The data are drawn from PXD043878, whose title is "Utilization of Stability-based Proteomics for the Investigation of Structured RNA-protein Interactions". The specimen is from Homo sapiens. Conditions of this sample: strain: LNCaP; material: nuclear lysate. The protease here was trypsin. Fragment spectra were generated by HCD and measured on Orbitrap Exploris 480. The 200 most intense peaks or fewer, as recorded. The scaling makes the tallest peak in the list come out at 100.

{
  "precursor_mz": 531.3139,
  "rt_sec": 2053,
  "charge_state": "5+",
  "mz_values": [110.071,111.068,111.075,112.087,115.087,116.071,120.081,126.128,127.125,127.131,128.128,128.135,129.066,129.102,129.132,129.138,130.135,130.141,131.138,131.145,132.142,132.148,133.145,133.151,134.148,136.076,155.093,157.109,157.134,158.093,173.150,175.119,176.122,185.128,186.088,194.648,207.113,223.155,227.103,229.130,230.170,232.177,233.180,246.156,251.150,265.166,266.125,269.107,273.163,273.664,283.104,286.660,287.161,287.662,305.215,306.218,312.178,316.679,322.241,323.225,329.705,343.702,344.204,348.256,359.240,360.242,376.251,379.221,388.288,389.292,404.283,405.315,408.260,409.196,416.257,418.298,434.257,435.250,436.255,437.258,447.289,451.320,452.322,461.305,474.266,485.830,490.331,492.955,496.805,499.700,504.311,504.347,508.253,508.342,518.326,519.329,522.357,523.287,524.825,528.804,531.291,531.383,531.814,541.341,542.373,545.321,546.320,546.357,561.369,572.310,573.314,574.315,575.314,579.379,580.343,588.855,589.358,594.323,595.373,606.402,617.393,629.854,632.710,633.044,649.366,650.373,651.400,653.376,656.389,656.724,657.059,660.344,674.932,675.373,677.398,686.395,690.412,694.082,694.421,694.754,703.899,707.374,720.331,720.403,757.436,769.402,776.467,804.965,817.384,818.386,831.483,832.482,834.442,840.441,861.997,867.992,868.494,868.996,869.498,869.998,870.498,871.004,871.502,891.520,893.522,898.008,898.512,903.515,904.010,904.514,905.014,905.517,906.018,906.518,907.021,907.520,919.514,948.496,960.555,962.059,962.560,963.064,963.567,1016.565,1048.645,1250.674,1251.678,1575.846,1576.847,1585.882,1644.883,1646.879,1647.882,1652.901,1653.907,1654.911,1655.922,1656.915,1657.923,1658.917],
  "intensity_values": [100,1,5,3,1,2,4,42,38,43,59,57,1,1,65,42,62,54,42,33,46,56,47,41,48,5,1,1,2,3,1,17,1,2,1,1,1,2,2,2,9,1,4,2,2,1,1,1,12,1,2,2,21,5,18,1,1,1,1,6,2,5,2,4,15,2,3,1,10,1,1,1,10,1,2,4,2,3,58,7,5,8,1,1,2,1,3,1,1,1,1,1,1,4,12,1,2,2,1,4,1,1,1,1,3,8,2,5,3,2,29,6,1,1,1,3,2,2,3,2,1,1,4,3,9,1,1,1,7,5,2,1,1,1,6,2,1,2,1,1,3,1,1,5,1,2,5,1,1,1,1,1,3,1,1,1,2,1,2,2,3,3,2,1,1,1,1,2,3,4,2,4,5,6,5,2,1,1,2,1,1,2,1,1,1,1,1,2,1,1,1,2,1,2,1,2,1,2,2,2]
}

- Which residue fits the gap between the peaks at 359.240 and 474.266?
  Gap of 115.026 observed, consistent with residue mass 115.027 for aspartate (D).

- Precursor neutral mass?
  The expression (m/z − 1.00728) × 5 evaluates to 2651.533 Da.

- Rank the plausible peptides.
  (tmtpro)-MHLAGK(tmtpro)TEQAK(tmtpro)ADLAR
ID confidence: 99%

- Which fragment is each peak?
  110.071	immonium H
111.075	immonium H iso1
112.087	immonium R-NH3
126.128	reporter
127.125	reporter
127.131	reporter
128.128	reporter
128.135	reporter
129.066	int AG
129.132	reporter
129.138	reporter
130.135	reporter
130.141	reporter
131.138	reporter
131.145	reporter
132.142	reporter
132.148	reporter
133.145	reporter
133.151	reporter
134.148	reporter
157.109	y1-H2O
157.134	int LA-CO
158.093	y1-NH3
175.119	y1
176.122	y1 iso1
185.128	int LA
223.155	int HL-CO
229.130	y2-NH3
246.156	y2
251.150	int HL
287.161	b2(2+)
287.662	b2(2+) iso1
305.215	tag ion
306.218	tag ion iso1
343.702	b3(2+)
344.204	b3(2+) iso1
359.240	y3
360.242	y3 iso1
379.221	b4(2+)
408.260	a1
416.257	b6(3+)
436.255	b1
437.258	b1 iso1
474.266	y4
490.331	int GK(tmtpro)
492.955	b8(3+)
504.347	int AK(tmtpro)
524.825	y7(2+)
545.321	a2
546.320	a2 iso1
561.369	int AGK(tmtpro)
573.314	b2
574.315	b2 iso1
575.314	b2 iso2
580.343	y8-NH3(2+)
588.855	y8(2+)
589.358	y8(2+) iso1
632.710	y12(3+)
633.044	y12(3+) iso1
653.376	y9(2+)
656.389	y13(3+)
656.724	y13(3+) iso1
657.059	y13(3+) iso2
686.395	b3
690.412	int AK(tmtpro)AD
694.082	y14(3+)
694.421	y14(3+) iso1
694.754	y14(3+) iso2
703.899	y10(2+)
757.436	b4
1048.645	y7

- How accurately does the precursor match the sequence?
  The theoretical m/z is 531.3145, which gives an error of -1.2 ppm.

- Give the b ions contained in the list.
  b1, b2, b3, b4, b6 and b8.

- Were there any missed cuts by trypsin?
  2 missed: after K6 and K11.

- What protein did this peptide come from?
  28 kDa heat- and acid-stable phosphoprotein (PDAP1, Q13442), residues 127 to 142.